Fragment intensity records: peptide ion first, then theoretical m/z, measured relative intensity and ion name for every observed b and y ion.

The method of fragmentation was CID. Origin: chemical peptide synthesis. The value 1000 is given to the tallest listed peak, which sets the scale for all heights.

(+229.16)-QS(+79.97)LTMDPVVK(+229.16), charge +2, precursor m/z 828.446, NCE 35
m/z=358.229, I=70 = b1
m/z=376.276, I=150 = y1
m/z=475.344, I=60 = y2
m/z=525.227, I=20 = b2
m/z=574.413, I=30 = y3
m/z=638.311, I=10 = b3
m/z=671.465, I=1000 = y4
m/z=739.359, I=20 = b4
m/z=786.492, I=80 = y5
m/z=870.399, I=20 = b5
m/z=917.533, I=60 = y6
m/z=985.426, I=440 = b6
m/z=1018.580, I=130 = y7
m/z=1131.665, I=100 = y8
m/z=1181.547, I=20 = b8
m/z=1280.616, I=70 = b9
m/z=1298.663, I=10 = y9

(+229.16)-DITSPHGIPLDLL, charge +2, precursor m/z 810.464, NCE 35
m/z=345.197, I=90 = b1
m/z=360.213, I=20 = y3
m/z=439.261, I=210 = y8++
m/z=440.740, I=70 = b6++
m/z=458.281, I=20 = b2
m/z=469.251, I=170 = b7++
m/z=473.297, I=20 = y4
m/z=525.793, I=280 = b8++
m/z=559.329, I=40 = b3
m/z=570.350, I=680 = y5
m/z=574.319, I=40 = b9++
m/z=581.827, I=20 = y11++
m/z=630.861, I=100 = b10++
m/z=646.361, I=100 = b4
m/z=688.375, I=870 = b11++
m/z=740.455, I=20 = y7
m/z=743.414, I=20 = b5
m/z=744.917, I=850 = b12++
m/z=877.514, I=30 = y8
m/z=880.473, I=180 = b6
m/z=937.494, I=130 = b7
m/z=974.567, I=50 = y9
m/z=1050.578, I=1000 = b8
m/z=1061.599, I=10 = y10
m/z=1147.631, I=10 = b9
m/z=1162.647, I=10 = y11
m/z=1275.731, I=90 = y12

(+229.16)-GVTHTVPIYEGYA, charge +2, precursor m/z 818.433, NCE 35
m/z=287.192, I=10 = b1
m/z=310.140, I=10 = y3
m/z=386.260, I=30 = b2
m/z=412.745, I=40 = b6++
m/z=439.182, I=40 = y4
m/z=461.271, I=20 = b7++
m/z=487.308, I=40 = b3
m/z=517.813, I=140 = b8++
m/z=599.345, I=190 = b9++
m/z=602.246, I=140 = y5
m/z=624.367, I=130 = b4
m/z=625.806, I=20 = y11++
m/z=663.866, I=530 = b10++
m/z=675.340, I=10 = y12++
m/z=692.377, I=1000 = b11++
m/z=715.330, I=30 = y6
m/z=725.414, I=380 = b5
m/z=773.909, I=820 = b12++
m/z=824.483, I=630 = b6
m/z=911.451, I=50 = y8
m/z=921.536, I=10 = b7
m/z=1012.499, I=10 = y9
m/z=1034.620, I=260 = b8
m/z=1149.557, I=20 = y10
m/z=1197.683, I=80 = b9
m/z=1250.605, I=10 = y11
m/z=1383.747, I=10 = b11